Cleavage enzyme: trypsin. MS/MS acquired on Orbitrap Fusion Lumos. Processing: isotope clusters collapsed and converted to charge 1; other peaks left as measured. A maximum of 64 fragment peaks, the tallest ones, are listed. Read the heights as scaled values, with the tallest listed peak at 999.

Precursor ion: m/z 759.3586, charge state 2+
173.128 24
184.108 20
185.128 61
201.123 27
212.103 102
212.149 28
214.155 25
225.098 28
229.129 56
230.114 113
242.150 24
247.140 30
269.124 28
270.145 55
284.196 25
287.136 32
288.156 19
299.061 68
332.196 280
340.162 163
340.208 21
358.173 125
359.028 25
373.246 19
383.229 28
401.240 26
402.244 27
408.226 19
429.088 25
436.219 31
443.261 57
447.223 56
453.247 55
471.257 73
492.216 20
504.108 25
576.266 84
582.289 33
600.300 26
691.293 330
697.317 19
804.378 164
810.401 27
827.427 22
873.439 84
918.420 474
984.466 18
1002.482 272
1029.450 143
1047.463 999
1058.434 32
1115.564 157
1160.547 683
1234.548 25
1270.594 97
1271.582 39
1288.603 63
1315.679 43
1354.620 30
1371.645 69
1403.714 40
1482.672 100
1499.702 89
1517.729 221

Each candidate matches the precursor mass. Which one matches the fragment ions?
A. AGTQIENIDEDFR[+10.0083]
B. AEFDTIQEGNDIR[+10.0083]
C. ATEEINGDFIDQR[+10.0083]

A. Matched b and y ion counts: 15 for A, 1 for B and 1 for C.

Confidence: 0.99
Matched peaks: 185.128 is y1 | 212.103 is b3-H2O | 214.155 is internal QI-CO | 230.114 is b3 | 242.150 is internal QI | 269.124 is internal GTQ-H2O | 287.136 is internal GTQ | 332.196 is y2 | 340.162 is b4-H2O | 358.173 is b4 | 443.261 is a5 | 447.223 is y3 | 453.247 is b5-H2O | 471.257 is b5 | 576.266 is y4 | 582.289 is b6-H2O | 600.300 is b6 | 691.293 is y5 | 697.317 is b7-NH3 | 804.378 is y6 | 810.401 is b8-NH3 | 827.427 is b8 | 918.420 is y7 | 1029.450 is y8-H2O | 1047.463 is y8 | 1160.547 is y9 | 1270.594 is y10-H2O | 1271.582 is y10-NH3 | 1288.603 is y10 | 1371.645 is y11-H2O | 1517.729 is p